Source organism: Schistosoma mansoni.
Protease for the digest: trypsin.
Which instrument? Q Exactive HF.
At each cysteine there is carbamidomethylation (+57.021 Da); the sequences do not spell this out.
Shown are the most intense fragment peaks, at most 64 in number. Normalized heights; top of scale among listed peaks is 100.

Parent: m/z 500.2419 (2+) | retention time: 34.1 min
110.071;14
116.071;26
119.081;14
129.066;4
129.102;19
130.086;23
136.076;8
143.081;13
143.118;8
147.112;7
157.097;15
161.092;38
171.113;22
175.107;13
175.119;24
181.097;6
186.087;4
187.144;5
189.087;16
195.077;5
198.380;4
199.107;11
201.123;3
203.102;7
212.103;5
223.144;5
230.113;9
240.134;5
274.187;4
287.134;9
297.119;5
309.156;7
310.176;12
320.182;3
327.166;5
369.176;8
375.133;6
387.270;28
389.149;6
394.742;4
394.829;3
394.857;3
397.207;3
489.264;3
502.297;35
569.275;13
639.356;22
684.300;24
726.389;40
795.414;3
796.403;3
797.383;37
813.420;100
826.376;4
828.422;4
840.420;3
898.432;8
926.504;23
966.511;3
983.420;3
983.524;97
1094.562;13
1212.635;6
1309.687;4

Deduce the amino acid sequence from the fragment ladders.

The precursor ion at m/z 500.2419 carries charge 2+, so its neutral mass is 998.469 Da.

For the y series, read from the C-terminus and start from water plus a proton (19.018):
y1 147.112: +128.094 = K
y2 310.176: +163.064 = Y
y4 569.275: +259.099 = a gap that fits C(+57.02) + V, or M + Q (order open)
y5 684.300: +115.025 = D
y6 797.383: +113.083 = L/I
y7 898.432: +101.049 = T
Last y ion to whole peptide (MH+): 101.04 = T

What the steps support is TTLD[259.099 Da]YK; they leave the rest open. I and L are not distinguished.

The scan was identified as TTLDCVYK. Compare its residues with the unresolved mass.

259.099 = C[Carbamidomethyl]V (calculated 259.099)
Calculated mass 998.474 Da; observed 998.469 Da.

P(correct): 99%
Peak assignments:
mz,ion
147.112,y1
310.176,y2
569.275,y4
684.300,y5
797.383,y6
898.432,y7
203.102,b2
129.102,y1-H2O
130.086,y1-NH3
175.107,a2
136.076,imm(Y)
Probable co-eluting peptide: TSPTQGLSSHDLVR (3+), giving y1 175.119, b2 189.087, y2 274.187, y3 387.270, y4 502.297, y5 639.356, y6 726.389, y7 813.420, y8 926.504, y9 983.524, y11 1212.635, y12 1309.687